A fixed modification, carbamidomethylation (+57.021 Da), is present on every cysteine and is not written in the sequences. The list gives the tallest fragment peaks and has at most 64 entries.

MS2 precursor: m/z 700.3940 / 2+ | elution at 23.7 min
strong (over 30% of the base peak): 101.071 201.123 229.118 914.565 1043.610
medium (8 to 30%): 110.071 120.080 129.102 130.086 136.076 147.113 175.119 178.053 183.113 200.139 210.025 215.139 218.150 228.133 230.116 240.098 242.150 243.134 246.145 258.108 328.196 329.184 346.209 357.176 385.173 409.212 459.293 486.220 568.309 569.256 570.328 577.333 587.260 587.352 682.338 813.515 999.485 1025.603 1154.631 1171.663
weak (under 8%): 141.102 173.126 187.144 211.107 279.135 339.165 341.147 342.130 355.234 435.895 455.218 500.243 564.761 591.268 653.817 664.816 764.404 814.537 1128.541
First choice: DLQETILQLQAK
Match confidence: confident
Modifications: none | Chemical formula: C61H106N16O21 | Calculated monoisotopic mass: 1398.7718 Da | Protein: C2H2-type domain-containing protein (calcoco2.S, A0A974H054) | Protein positions: 139-150 | Order taken from the database: D1-L2
Explained peaks:
201.123 a2
914.565 y8
101.071 immonium Q
1043.610 y9
229.118 b2
587.352 y5
813.515 y7
459.293 y4
357.176 b3
129.102 y1-H2O
258.108 int QE
147.113 y1
218.150 y2
242.150 int LQ
346.209 y3
577.333 y10-H2O^2
682.338 b6-H2O
569.256 b5-H2O
329.184 a3
130.086 y1-NH3
1154.631 y10-NH3
570.328 y5-NH3
486.220 b4
1025.603 y9-H2O
240.098 int QE-H2O
328.196 y3-H2O
200.139 y2-H2O
215.139 int TI
1171.663 y10
187.144 int TI-CO
355.234 int ILQ
211.107 b2-H2O
339.165 b3-H2O

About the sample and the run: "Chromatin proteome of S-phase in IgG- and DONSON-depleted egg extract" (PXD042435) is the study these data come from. Organism of origin: Xenopus laevis. Sample conditions: material: egg extract replicating chromatin; fraction: band 08. The proteins underwent trypsin digestion. The mass spectrometer used for acquisition was Orbitrap Fusion Lumos.